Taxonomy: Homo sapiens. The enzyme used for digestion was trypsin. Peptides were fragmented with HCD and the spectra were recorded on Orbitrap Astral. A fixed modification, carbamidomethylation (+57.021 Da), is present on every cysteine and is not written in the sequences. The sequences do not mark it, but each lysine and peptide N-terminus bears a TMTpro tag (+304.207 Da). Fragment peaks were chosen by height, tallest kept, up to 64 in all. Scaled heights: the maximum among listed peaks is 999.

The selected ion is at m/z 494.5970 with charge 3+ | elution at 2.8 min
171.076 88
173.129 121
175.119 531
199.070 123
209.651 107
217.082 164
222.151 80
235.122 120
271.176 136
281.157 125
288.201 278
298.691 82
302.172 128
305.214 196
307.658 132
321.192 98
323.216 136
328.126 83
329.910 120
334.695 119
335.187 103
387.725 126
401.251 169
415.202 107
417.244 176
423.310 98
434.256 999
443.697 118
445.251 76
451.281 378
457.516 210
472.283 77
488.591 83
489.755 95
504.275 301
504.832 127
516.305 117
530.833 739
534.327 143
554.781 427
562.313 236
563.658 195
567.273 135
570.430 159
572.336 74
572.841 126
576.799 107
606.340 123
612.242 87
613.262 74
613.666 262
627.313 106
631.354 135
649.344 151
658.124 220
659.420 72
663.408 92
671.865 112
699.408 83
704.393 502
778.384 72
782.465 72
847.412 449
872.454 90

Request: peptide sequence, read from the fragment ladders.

Given a precursor m/z of 494.5970 and a charge of 3+, the neutral mass equals 1480.769 Da.

For the y series, read from the C-terminus and start from water plus a proton (19.018):
y1 175.119: +156.101 = R
y2 288.201: +113.082 = L/I
y3 417.244: +129.043 = E
y4 504.275: +87.031 = S
y6 704.393: +200.118 = tentatively L/I + S, or T + V, order unknown
Difference between MH+ and the last y ion: 777.38 = an open gap

Reading the b ions from the N-terminus, with a proton (1.007) as the start:
b1 434.256: +433.249 = E with the terminal +304.21
b2 562.313: +128.057 = Q
b3 649.344: +87.031 = S
b4 778.384: +129.040 = E

These steps get as far as EQSE(200.118 Da)SELR, leaving the gaps open. I and L are not distinguished.

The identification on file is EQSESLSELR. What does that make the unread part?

200.118: SL, 200.116 by calculation
The peptide's calculated mass is 1480.769 Da.

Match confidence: confident, 99%
Matched peaks: 175.12 is y1; 271.18 is y2-NH3; 288.20 is y2; 305.21 is cleaved tag; 417.24 is y3; 434.26 is b1; 488.59 is precursor-H2O+++; 504.28 is y4; 534.33 is a2; 562.31 is b2; 649.34 is b3; 704.39 is y6; 778.38 is b4; 847.41 is b5-H2O